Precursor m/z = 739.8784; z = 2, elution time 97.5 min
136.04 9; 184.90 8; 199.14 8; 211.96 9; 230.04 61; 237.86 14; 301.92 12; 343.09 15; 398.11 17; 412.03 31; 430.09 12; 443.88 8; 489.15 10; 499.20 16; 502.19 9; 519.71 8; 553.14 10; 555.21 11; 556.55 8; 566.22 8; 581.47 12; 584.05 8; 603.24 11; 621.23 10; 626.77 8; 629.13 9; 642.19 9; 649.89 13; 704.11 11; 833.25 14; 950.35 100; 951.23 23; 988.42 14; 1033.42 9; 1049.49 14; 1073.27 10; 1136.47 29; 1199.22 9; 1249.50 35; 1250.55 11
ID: TQISVPDAESLYR
Assignment confidence: high, 90%
Also possible: nothing close
Molecular formula: C64H103N17O23
Calculated monoisotopic mass: 1477.7413 Da
Matched intensity: 54%
Source protein: Bifunctional pyr operon transcriptional regulator/uracil phosphoribosyltransferase PyrR (pyrR, Q0K7N1)
Taxon: Cupriavidus necator
Order not shown by the fragments: T1-Q2, P6-R13
Peak assignments: 950.35 [y8], 1049.49 [y9], 1136.47 [y10], 1249.50 [y11], 230.04 [b2], 343.09 [b3], 430.09 [b4], 211.96 [b2-H2O], 412.03 [b4-H2O], 136.04 [immonium Y], 951.23 [y8 13C], 1250.55 [y11 13C]

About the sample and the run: In terms of species, the sample is from Cupriavidus necator H16. Digested with trypsin. The instrument in this experiment was Orbitrap Fusion Lumos. Fragment tolerance: 0.5 m/z.